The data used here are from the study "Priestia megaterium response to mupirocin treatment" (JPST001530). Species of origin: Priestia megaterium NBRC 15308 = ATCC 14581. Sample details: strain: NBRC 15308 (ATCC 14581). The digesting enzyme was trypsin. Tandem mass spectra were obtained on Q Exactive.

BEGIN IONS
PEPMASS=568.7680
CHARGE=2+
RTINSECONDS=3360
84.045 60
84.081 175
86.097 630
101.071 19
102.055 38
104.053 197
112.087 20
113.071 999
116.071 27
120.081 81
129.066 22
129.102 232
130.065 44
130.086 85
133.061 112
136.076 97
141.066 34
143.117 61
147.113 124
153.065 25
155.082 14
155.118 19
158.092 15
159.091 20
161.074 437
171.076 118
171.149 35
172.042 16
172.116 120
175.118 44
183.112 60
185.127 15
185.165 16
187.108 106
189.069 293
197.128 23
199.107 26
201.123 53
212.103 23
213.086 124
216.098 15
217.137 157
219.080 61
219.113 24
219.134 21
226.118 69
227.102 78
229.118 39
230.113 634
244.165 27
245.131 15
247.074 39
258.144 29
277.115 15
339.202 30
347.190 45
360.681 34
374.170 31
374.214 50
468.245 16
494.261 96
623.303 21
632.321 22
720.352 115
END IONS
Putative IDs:
1) GMLDPEFAEK: very strong, 99%
Mods: none
Calculated monoisotopic mass: 1135.5220 Da
Precursor mass error: -0.5 ppm
Share of listed intensity explained: 43%
Bond coverage: 6 of 9
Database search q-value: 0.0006
Protein match: Translation initiation factor IF-2 (infB, A0A0B6AWK9)
Protein positions: 519-528
Taxon: Priestia megaterium
Observed mass: 1135.521 Da
Order not shown by the fragments: G1-M2, L3-D4, A8-E9
Interpreted peaks:
m/z 86.097: immonium L/I
m/z 161.074: a2
m/z 189.069: b2
m/z 129.102: y1-H2O
m/z 104.053: immonium M
m/z 84.081: immonium K-NH3
m/z 147.113: y1
m/z 720.352: y6
m/z 494.261: y4
m/z 130.086: y1-NH3
m/z 120.081: immonium F
m/z 84.045: immonium E-H2O
m/z 347.190: y3
m/z 102.055: immonium E
m/z 360.681: y6²⁺
m/z 374.170: int PEF
m/z 258.144: y2-H2O
m/z 623.303: y5